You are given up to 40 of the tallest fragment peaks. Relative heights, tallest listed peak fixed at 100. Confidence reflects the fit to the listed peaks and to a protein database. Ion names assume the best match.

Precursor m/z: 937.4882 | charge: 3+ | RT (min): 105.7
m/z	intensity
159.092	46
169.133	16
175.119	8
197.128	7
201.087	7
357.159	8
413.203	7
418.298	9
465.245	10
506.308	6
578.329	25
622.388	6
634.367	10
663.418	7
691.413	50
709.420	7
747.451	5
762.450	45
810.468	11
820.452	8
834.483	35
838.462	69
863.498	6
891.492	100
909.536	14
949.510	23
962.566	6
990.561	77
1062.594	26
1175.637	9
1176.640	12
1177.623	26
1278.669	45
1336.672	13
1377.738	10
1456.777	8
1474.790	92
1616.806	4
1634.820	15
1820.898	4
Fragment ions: 175.119 is y1, 506.308 is y4, 634.367 is y5, 747.451 is y6, 834.483 is y7, 949.510 is y8, 1062.594 is y9, 1177.623 is y10, 1278.669 is y11, 1377.738 is y12, 1474.790 is y13, 1634.820 is y14, 1820.898 is y15, 465.245 is b1, 578.329 is b2, 691.413 is b3, 762.450 is b4, 891.492 is b5, 990.561 is b6, 1176.640 is b7, 1336.672 is b8, 1456.777 is y13-H2O, 1616.806 is y14-H2O, 663.418 is a3, 863.498 is a5, 962.566 is a6, 169.133 is PV-CO internal, 197.128 is PV internal, 201.087 is AE internal, 357.159 is C[Carbamidomethyl]PV internal, 413.203 is PVTD internal, 159.092 is immonium W
Best candidate: [TMTpro]-C[Carbamidomethyl]LIAEVWC[Carbamidomethyl]PVTDLDSIQFALR (prob. 0.99)
Elemental formula: C120[13C]7H201N29[15N]2O36S2
Calculated mass: 2809.4467 Da
Bond coverage: 18 of 20
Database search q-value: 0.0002
From protein: V-type proton ATPase 116 kDa subunit a 1 (Atp6v0a1, P25286)
Location: 318-338
Species: Rattus norvegicus

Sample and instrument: Biological source: Rattus norvegicus. The sample: material: hippocampus; time: aged (70 weeks old at start); tmt mix: ethanol gavage and water gavage rats; fraction: 9. Proteins were proteolysed with trypsin. Instrument = Q Exactive HF.